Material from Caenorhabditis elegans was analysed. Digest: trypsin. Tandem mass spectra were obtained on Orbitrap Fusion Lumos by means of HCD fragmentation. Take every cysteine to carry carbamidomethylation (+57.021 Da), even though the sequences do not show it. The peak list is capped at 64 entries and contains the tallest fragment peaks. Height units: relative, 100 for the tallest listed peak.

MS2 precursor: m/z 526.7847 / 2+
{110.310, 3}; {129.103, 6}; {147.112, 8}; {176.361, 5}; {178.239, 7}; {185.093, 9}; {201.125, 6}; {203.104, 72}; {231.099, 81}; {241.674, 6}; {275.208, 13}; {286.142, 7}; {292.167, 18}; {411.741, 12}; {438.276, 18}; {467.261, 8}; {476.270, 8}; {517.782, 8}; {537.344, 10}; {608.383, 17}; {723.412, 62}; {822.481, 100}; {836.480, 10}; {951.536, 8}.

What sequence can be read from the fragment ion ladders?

Precursor at m/z 526.7847 and 2+, hence neutral mass 1051.555 Da.

y fragments, read from the C-terminus, starting with one water and one proton (19.018):
y1 147.112: +128.094 = K
y2 275.208: +128.096 = K
y3 438.276: +163.068 = Y
y4 537.344: +99.068 = V
y5 608.383: +71.039 = A
y6 723.412: +115.029 = D
y7 822.481: +99.069 = V
y8 951.536: +129.055 = E
Last y ion to whole peptide (MH+): 101.03 = T

The peptide TEVDAVYKK is the match, with a theoretical mass of 1051.555 Da.

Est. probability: 99%
Peak annotations:
- y1-H2O, 129.103
- y1, 147.112
- a2, 203.104
- b2, 231.099
- y2, 275.208
- VDA internal, 286.142
- YK internal, 292.167
- y7^2, 411.741
- y3, 438.276
- y8-H2O^2, 467.261
- y8^2, 476.270
- precursor-H2O^2, 517.782
- y4, 537.344
- y5, 608.383
- y6, 723.412
- y7, 822.481
- y8, 951.536